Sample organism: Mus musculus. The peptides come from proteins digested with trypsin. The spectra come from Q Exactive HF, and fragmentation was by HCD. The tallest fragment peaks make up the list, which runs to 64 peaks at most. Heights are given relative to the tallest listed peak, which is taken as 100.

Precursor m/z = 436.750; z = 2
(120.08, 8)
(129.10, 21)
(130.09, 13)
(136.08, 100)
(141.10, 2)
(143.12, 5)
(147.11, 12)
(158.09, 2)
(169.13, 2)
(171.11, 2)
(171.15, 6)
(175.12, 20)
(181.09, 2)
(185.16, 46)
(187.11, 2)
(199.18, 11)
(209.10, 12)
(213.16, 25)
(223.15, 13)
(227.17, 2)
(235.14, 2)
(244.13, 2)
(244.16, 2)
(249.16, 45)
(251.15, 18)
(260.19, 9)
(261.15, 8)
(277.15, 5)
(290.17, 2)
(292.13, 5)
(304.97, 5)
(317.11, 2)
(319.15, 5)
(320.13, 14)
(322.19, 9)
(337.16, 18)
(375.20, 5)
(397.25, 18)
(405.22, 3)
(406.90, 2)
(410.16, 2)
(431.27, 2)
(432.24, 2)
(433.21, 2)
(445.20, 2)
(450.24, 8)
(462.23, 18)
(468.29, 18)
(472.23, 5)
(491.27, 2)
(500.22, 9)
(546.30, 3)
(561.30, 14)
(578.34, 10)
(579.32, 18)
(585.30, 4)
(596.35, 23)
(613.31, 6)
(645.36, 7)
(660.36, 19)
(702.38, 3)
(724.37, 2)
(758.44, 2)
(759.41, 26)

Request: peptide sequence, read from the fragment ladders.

Precursor: m/z 436.750; charge: 2+; neutral mass: 871.485 Da.

Reading the y ions from the C-terminus, with water plus a proton (19.018) as the start:
y1 147.11: +128.09 = K
y2 260.19: +113.08 = L/I
y3 397.25: +137.06 = H
y4 468.29: +71.04 = A
y5 596.35: +128.06 = Q
y6 759.41: +163.06 = Y
End of the y ladder to MH+: 113.08 = L/I

b series, N-terminal residue first, counted from a proton (1.007):
b2 277.15: +276.14 = a gap that may be L/I + Y (this step gives no order)
b3 405.22: +128.07 = Q
b5 613.31: +208.09 = a gap that may be A + H (this step gives no order)
Difference between MH+ less water and the last b ion: 241.17 = a gap that may be K + L/I (this step gives no order)

Spectrum assigned to LYQAHLK (calc. 871.492 Da). The mass differences alone cannot distinguish L from I.

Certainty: 99%
Annotated peaks:
136.08 imm(Y)
249.16 a2
759.41 y6
596.35 y5
129.10 y1-18
468.29 y4
579.32 y5-17
397.25 y3
251.15 internal-HL
337.16 internal-QAH
130.09 y1-17
223.15 internal-HL-28
147.11 y1
209.10 internal-AH
322.19 internal-AHL
260.19 y2
450.24 internal-QAHL
613.31 b5
292.13 internal-YQ
277.15 b2
405.22 b3
290.17 y5-17^2